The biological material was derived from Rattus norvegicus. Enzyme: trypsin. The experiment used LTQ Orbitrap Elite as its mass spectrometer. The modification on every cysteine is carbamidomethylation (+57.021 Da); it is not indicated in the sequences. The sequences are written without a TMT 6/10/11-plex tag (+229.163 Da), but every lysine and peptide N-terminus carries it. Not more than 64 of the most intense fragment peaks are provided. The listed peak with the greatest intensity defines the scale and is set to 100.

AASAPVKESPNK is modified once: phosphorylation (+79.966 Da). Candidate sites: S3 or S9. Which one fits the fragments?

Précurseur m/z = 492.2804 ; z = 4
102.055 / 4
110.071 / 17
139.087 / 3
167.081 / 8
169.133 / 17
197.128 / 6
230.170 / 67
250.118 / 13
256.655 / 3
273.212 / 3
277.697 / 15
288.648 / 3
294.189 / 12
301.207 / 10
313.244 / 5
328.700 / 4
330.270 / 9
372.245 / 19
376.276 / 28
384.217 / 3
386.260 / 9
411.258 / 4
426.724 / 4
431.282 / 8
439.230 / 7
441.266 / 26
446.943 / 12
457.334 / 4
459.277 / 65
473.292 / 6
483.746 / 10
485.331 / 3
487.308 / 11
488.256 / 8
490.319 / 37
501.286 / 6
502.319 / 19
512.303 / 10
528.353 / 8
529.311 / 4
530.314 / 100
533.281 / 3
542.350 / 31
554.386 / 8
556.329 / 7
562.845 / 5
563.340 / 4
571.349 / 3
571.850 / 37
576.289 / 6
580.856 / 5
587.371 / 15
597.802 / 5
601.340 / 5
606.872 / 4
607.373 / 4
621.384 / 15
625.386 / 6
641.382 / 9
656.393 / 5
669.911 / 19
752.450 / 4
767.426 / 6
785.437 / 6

The evidence from b3 at 459.277, b4 at 530.314 and b7^2 at 542.350 fits S9 and not S3. The modification is assigned to S9: AASAPVKES(ph)PNK.

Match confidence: almost certain
Labelled peaks: E immonium = 102.055, internal PV-CO = 169.133, internal PV = 197.128, whole tag = 230.170, a1 = 273.212, y3^2 = 294.189, b1 = 301.207, y4-H3PO4^2 = 328.700, b2 = 372.245, y1 = 376.276, a3 = 431.282, b3-H2O = 441.266, internal VK = 457.334, b3 = 459.277, y2-NH3 = 473.292, internal KE = 487.308, y2 = 490.319, a4 = 502.319, b4-H2O = 512.303, b4 = 530.314, b7^2 = 542.350, internal PVK = 554.386, y6-H3PO4^2 = 571.850, y3 = 587.371, b8^2 = 606.872, b8^2+i = 607.373, y7-H3PO4^2 = 621.384, b9-H3PO4^2 = 641.382, y4-H3PO4 = 656.393, y8-H3PO4^2 = 669.911, y5-H3PO4 = 785.437